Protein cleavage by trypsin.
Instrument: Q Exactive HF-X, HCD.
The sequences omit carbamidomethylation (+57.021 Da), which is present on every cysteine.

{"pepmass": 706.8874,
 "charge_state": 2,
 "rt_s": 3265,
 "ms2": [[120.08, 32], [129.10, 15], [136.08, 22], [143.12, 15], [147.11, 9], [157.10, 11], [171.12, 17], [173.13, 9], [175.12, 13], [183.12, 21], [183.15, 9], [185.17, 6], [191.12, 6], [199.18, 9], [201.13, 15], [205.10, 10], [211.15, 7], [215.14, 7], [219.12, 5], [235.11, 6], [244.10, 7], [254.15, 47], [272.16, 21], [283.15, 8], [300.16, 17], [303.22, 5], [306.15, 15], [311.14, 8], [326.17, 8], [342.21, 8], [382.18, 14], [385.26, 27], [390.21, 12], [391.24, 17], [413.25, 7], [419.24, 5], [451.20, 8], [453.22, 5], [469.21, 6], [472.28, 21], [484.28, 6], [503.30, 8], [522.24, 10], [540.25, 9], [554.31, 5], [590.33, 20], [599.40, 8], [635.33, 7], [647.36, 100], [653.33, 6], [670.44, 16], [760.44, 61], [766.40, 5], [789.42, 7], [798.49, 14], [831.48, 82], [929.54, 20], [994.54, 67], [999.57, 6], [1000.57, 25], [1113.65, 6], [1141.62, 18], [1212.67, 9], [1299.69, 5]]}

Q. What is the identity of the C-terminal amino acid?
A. Arginine (R)

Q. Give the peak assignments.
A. 647.36 -> y(6); 831.48 -> y(8); 994.54 -> y(9); 760.44 -> y(7); 254.15 -> b(3)-H2O; 120.08 -> imm(F); 136.08 -> imm(Y); 272.16 -> b(3); 183.12 -> b(2)-H2O; 590.33 -> y(5); 1141.62 -> y(10); 391.24 -> a(4); 306.15 -> internal SAF; 201.13 -> b(2); 382.18 -> internal AFY; 175.12 -> y(1); 390.21 -> y(3); 173.13 -> a(2); 311.14 -> internal FY; 283.15 -> internal FY-CO; 503.30 -> y(4); 635.33 -> b(6)-H2O; 191.12 -> internal AF-CO; 235.11 -> internal YA; 653.33 -> b(6); 469.21 -> internal SAFY; 453.22 -> internal AFYA; 419.24 -> b(4); 219.12 -> internal AF; 1299.69 -> y(12)

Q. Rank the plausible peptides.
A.
1. LSAFYALGSINTR - 0.99
Probable second peptide in the scan: AVELAMQATIPLR, charge 2, m/z 706.91; its peaks: 171.12 -> b(2); 300.16 -> b(3); 385.26 -> y(3); 413.25 -> b(4); 484.28 -> b(5); 599.40 -> y(5); 670.44 -> y(6); 798.49 -> y(7); 929.54 -> y(8); 1000.57 -> y(9); 1113.65 -> y(10)